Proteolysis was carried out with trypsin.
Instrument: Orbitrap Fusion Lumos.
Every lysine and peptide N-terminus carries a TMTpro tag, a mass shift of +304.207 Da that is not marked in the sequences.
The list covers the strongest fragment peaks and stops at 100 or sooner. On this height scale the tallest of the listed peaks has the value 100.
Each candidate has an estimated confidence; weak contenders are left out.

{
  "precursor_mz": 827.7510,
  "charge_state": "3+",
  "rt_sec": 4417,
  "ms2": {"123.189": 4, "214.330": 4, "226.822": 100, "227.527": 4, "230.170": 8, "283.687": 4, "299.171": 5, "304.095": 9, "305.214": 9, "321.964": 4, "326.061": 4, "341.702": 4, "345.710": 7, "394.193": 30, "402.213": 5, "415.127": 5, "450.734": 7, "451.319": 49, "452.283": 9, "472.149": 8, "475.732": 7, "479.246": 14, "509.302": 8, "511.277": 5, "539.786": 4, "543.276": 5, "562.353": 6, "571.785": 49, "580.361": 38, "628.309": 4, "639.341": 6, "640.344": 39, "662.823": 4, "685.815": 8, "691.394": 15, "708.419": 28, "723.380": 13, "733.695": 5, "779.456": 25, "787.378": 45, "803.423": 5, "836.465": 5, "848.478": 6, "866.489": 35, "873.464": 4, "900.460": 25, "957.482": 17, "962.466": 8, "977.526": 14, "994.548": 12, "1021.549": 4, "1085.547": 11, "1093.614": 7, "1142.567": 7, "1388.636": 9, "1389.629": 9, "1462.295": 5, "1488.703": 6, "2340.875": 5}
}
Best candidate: FGMM[+15.9949]LGQGMDVQSAQEK, probability 0.99
Modifications: oxidation on M4
Molecular formula: C93[13C]14H175N23[15N]4O33S3
Bond coverage: 15 of 16
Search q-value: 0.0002
Neutral mass: 2480.231 Da
Explained peaks: 299.171 = int LGQ, 304.095 = int GMD, 305.214 = tag ion, 345.710 = y3-H2O++, 451.319 = y1, 452.283 = b1, 509.302 = b2, 562.353 = y2-H2O, 580.361 = y2, 640.344 = b3, 691.394 = y3-NH3, 708.419 = y3, 723.380 = b4-CH4SO, 779.456 = y4, 787.378 = b4, 836.465 = b5-CH4SO, 848.478 = y5-H2O, 866.489 = y5, 900.460 = b5, 957.482 = b6, 977.526 = y6-NH3, 994.548 = y6, 1021.549 = b7-CH4SO, 1085.547 = b7, 1093.614 = y7, 1142.567 = b8, 1388.636 = b10, 1389.629 = b10 iso1